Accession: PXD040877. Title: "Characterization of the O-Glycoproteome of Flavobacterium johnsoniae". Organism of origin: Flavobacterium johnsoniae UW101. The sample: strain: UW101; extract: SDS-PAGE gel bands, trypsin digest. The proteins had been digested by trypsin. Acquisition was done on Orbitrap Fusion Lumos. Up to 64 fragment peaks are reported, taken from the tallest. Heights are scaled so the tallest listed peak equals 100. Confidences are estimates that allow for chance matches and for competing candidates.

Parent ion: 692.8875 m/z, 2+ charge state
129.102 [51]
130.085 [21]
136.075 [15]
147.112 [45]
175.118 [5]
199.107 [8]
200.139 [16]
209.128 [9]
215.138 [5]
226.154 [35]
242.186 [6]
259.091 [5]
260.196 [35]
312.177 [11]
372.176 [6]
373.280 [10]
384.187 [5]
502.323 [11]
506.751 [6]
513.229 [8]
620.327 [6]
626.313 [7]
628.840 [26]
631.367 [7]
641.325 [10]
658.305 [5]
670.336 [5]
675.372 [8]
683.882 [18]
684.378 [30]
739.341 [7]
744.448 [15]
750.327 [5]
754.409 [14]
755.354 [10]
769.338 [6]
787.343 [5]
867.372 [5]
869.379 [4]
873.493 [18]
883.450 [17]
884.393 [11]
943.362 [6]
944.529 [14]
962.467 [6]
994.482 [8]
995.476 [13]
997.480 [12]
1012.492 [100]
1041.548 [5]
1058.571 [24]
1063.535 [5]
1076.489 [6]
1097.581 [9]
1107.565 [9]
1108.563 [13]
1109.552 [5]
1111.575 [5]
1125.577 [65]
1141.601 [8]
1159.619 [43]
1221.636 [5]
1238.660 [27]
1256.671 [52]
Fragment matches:
147.11 → y1 +K
260.20 → y2 +I
373.28 → y3 +I
502.32 → y4 +E
631.37 → y5 +E
744.45 → y6 +L
873.49 → y7 +E
944.53 → y8 +A
1058.57 → y9 +N
1159.62 → y10 +T
1256.67 → y11 +P
628.84 → y11^2
226.15 → b2 +KP
641.33 → b6
754.41 → b7 +L
883.45 → b8 +E
1012.49 → b9 +E
506.75 → b9^2
1125.58 → b10 +I
1238.66 → b11 +I
129.10 → y1-H2O
130.09 → y1-NH3
242.19 → y2-H2O
1041.55 → y9-NH3
1141.60 → y10-H2O
620.33 → y11-NH3^2
209.13 → b2-NH3
994.48 → b9-H2O
995.48 → b9-NH3
1107.57 → b10-H2O
1221.64 → b11-NH3
1097.58 → a10
683.88 → prec-H2O^2
684.38 → prec-NH3^2
199.11 → PT internal
259.09 → EE internal
372.18 → ELE internal
384.19 → PTNA internal
513.23 → PTNAE internal
626.31 → PTNAEL internal
Ranked matches:
1. KPTNAELEEIIK | secure
Calculated mass: 1383.7609 Da
Error: -0.4 ppm
Intensity explained: 82%
From protein: Candidate N-acetylglucosamine-6-phosphate deacetylase Carbohydrate esterase family 9 (Fjoh_3974, A5FCT2)
Protein positions: 146-157
Neutral mass: 1383.760 Da
Stretches of unproven order: none